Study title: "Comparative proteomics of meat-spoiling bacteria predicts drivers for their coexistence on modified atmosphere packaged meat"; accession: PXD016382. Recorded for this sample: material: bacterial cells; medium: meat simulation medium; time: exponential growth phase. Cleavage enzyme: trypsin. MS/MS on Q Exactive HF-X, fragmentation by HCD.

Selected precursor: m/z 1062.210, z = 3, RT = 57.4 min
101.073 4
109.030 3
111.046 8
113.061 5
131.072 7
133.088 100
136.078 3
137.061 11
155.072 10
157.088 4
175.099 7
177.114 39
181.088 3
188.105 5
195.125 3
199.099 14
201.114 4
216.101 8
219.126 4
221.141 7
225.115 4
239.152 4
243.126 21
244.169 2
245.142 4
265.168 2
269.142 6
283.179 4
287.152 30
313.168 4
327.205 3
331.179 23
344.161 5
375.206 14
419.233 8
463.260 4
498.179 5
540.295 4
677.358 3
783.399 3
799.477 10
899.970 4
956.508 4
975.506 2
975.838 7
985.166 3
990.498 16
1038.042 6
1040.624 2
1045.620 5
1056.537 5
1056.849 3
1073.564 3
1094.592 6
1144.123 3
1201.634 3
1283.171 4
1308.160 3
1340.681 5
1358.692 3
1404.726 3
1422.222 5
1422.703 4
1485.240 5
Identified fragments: -
Assignment: no peptide assigned
Observed mass: 3183.608 Da